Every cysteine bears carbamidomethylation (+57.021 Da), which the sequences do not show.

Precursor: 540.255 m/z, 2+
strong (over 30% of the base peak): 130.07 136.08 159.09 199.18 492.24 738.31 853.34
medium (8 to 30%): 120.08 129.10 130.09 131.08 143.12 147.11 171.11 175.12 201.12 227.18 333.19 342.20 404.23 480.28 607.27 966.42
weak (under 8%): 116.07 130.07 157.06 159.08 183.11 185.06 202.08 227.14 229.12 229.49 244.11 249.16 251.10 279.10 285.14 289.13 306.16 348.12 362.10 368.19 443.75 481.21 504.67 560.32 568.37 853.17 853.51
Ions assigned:
- y1, 175.12
- y2, 306.16
- y3, 492.24
- y4, 607.27
- y5, 738.31
- y6, 853.34
- y7, 966.42
- b2, 227.18
- b3, 342.20
- y2-NH3, 289.13
- a2, 199.18
- internal LD-CO, 201.12
- internal LD, 229.12
- imm. W, 159.09
Peptide: LLDMDWMR, probability 99%
Cleavages seen: 7 of 7 | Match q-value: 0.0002 | Precursor neutral mass: 1078.495 Da

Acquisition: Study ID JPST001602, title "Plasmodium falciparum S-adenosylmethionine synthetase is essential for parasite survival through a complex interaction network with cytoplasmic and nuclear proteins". The digest was prepared with trypsin. Precursor fragmentation: HCD.